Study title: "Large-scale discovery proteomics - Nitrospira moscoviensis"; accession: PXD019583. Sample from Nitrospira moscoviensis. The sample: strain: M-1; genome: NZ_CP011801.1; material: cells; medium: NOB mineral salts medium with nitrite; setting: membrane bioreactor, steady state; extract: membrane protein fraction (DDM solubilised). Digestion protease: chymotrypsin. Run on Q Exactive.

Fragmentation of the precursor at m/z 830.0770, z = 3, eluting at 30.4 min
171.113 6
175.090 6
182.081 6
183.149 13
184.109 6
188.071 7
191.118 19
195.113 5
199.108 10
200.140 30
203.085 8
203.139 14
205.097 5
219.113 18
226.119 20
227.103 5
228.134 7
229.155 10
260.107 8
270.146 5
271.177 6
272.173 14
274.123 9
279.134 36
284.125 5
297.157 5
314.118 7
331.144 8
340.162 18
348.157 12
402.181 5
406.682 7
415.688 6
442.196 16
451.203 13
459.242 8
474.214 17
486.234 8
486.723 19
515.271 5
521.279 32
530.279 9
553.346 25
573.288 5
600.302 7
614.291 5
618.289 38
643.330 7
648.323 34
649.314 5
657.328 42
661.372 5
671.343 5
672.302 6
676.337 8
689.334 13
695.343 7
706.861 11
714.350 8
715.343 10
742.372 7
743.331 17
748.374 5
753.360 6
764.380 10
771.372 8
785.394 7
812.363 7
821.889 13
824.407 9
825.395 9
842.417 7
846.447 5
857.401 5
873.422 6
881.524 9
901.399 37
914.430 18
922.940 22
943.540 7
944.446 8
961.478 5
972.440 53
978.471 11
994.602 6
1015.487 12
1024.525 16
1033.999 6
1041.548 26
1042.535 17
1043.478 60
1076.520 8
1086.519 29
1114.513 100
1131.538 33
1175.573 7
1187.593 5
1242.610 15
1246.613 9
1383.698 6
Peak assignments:
  203.139 y2 +AL
  661.372 y6
  846.447 y8 +AN
  961.478 y9 +D
  1175.573 y11 +VD
  1246.613 y12 +A
  486.234 b4
  614.291 b5 +Q
  743.331 b6 +E
  415.688 b7^2 +S
  901.399 b8 +A
  451.203 b8^2
  972.440 b9 +A
  486.723 b9^2
  1043.478 b10 +A
  1114.513 b11 +A
  1242.610 b12 +K
  657.328 b13^2 +A
  706.861 b14^2 +V
  764.380 b15^2 +D
  821.889 b16^2 +D
  857.401 b17^2 +A
  914.430 b18^2 +N
  978.471 b19^2 +K
  944.446 y9-NH3
  812.363 b7-H2O
  406.682 b7-H2O^2
  442.196 b8-H2O^2
  648.323 b13-H2O^2
  1033.999 b20-NH3^2
  715.343 a6
  1015.487 a10
  1086.519 a11
  824.407 precursor-NH3^3
  171.113 int. AV
  175.090 int. MA-CO
  200.140 int. AK
  203.085 int. MA
  260.107 int. QM
  271.177 int. AAK
  274.123 int. MAA
  331.144 int. QMA
  402.181 int. QMAA
  459.242 int. KQMA
Sequence: [Formyl]-ETARQESAAAAKAVDDANKQMAAL [75%]